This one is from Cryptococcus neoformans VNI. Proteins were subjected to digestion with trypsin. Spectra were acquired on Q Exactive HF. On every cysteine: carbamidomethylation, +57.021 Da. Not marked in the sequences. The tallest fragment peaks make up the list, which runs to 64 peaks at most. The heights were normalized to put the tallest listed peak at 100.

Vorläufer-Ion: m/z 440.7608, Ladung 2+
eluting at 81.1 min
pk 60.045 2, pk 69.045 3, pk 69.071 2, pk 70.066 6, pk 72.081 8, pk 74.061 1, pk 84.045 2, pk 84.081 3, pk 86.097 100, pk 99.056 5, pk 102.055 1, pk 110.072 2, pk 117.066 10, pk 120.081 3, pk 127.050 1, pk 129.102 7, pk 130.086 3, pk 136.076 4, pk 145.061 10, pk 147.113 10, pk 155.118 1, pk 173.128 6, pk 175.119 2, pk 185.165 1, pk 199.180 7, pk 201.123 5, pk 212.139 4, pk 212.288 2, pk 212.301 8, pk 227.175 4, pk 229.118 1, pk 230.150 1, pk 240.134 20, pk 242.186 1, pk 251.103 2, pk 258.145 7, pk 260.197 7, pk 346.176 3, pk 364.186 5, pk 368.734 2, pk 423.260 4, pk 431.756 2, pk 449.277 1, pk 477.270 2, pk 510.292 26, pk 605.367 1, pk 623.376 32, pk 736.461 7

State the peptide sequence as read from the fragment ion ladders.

In neutral form, the 2+ precursor at m/z 440.7608 has a mass of 879.507 Da.

y-ion ladder, read starting at the C-terminus, from H2O plus a proton (19.018):
y1 147.113: +128.095 = K
y2 260.197: +113.084 = L/I
y3 423.260: +163.063 = Y
y4 510.292: +87.032 = S
y5 623.376: +113.084 = L/I
y6 736.461: +113.085 = L/I
Between the last y ion and the whole peptide (MH+): 144.05 = a gap (could be G + S, in either order)

b ladder (N-terminus first), start = proton (1.007):
b2 145.061: +144.054 = a gap (could be G + S, in either order)
b3 258.145: +113.084 = L/I

Partial sequence: [144.054 Da]LLSYLK. Mass does not tell L from I, so L stands for either.

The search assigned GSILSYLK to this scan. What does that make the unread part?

144.054: GS, 144.053 by calculation
The peptide's calculated mass is 879.507 Da.

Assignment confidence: 99%
What each peak is: y1+ (147.113), y2+ (260.197), y3+ (423.260), y4+ (510.292), y5+ (623.376), y6+ (736.461), y6++ (368.734), b2+ (145.061), b3+ (258.145), y1-H2O+ (129.102), y1-NH3+ (130.086), y2-H2O+ (242.186), y5-H2O+ (605.367), b2-H2O+ (127.050), b3-H2O+ (240.134), a2+ (117.066), a3+ (230.150), parent-H2O++ (431.756), int(SI-CO) (173.128), int(IL-CO) (199.180), int(SI) (201.123), int(IL) (227.175), int(SY) (251.103), int(LSY-H2O) (346.176), int(LSY) (364.186), int(ILSY) (477.270), imm S (60.045), imm K-NH3 (84.081), imm L/I (86.097), imm Y (136.076)